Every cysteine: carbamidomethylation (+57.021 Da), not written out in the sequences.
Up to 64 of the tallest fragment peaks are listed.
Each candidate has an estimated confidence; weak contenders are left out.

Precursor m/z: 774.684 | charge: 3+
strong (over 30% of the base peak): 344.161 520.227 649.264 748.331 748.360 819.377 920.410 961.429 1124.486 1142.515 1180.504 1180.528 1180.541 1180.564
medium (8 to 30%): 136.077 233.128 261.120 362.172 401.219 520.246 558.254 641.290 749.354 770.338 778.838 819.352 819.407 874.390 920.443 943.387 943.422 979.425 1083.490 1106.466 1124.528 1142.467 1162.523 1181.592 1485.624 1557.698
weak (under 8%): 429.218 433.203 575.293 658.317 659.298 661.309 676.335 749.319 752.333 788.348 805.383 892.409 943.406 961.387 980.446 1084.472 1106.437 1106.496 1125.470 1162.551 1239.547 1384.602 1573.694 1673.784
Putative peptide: QFGLETESSYPYTAVEGQCR - 99%
PTMs: only the fixed ones
Monoisotopic mass: 2321.0270 Da
Cleavages seen: 12 of 19
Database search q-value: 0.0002
Assignments:
520.227: y4
649.264: y5
748.331: y6
819.377: y7
920.410: y8
1083.490: y9
1180.541: y10
874.390: y15 2+
575.293: b5
676.335: b6
805.383: b7
892.409: b8
979.425: b9
1142.515: b10
1239.547: b11
1673.784: b15
1162.523: y10-H2O
429.218: b4-NH3
558.254: b5-NH3
658.317: b6-H2O
659.298: b6-NH3
788.348: b7-NH3
961.429: b9-H2O
1124.486: b10-H2O
1125.470: b10-NH3
1384.602: b12-H2O
1485.624: b13-H2O
1557.698: b14-NH3
344.161: int. PYT-H2O
362.172: int. PYT
136.077: immonium Y

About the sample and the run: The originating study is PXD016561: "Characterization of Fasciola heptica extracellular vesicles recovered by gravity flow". Sampled organism(s): Fasciola hepatica. Recorded for this sample: material: extracellular vesicles from excretory-secretory products; time: adult stage, 5 h culture; extract: gravity flow dialysis isolation. The proteins were cleaved with trypsin.